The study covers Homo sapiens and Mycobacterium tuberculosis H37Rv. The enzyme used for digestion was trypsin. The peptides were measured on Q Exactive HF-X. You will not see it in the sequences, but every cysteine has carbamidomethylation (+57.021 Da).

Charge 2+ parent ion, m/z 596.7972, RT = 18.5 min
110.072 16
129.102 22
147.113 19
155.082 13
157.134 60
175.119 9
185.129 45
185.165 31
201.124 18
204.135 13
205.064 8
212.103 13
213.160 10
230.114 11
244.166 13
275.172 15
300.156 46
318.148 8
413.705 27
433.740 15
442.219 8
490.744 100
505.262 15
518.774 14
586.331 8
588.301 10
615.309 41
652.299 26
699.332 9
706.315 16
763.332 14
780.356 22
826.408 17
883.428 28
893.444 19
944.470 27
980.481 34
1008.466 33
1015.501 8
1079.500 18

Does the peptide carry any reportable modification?
Yes, namely oxidation on M6.

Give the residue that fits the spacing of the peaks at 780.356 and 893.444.
Observed difference: 113.088. Matching residue: leucine or isoleucine (L/I). Residue mass: 113.084.

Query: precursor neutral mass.
1191.580 Da [(m/z − 1.00728) × 2].

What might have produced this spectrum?
LADLQM[Oxidation]TQEK (high)

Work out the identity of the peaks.
129.102 = y1-H2O, 147.113 = y1, 157.134 = a2, 185.129 = b2, 300.156 = b3, 505.262 = y4, 588.301 = y5-CH4SO, 652.299 = y5, 763.332 = y6-NH3, 780.356 = y6, 893.444 = y7, 944.470 = y8-CH4SO, 1008.466 = y8, 1015.501 = y9-CH4SO, 1079.500 = y9
Probably mixed in: IVPGPNPQDGAK, charge 2, m/z 596.82; its peaks: 213.160 = b2, 275.172 = y3, 615.309 = y6, 826.408 = y8, 883.428 = y9, 980.481 = y10